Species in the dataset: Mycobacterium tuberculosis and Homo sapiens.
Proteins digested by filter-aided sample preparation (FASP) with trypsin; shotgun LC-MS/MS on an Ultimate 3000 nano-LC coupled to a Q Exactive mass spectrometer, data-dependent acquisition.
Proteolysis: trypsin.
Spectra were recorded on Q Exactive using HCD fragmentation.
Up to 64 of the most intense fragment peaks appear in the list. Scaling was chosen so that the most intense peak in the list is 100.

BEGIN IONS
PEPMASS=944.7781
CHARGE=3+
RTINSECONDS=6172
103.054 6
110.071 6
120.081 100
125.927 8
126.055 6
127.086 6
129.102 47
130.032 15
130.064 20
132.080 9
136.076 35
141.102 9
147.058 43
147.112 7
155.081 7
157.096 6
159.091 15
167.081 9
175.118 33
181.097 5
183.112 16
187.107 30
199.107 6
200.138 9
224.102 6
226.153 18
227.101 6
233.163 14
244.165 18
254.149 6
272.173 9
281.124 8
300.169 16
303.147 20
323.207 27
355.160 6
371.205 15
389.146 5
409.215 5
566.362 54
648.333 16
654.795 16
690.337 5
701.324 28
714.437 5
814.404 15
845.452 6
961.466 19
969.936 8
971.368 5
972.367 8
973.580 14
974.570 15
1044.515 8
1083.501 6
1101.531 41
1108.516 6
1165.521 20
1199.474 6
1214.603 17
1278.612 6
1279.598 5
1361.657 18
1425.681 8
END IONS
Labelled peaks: y1 175.118; y3 409.215; y5 701.324; y6 814.404; y7 961.466; y8 1108.516; y9 1165.521; y10 1278.612; y11 1425.681; y18^2+ 1101.531; b3 389.146; b11^2+ 654.795; y8-CH4SO 1044.515; a2 187.107; imm. F 120.081; imm. Y 136.076
Proposed peptide: DVC(+71.04)KNYAEAKDVFLGM(+15.99)FLYEYAR
Est. probability: 70%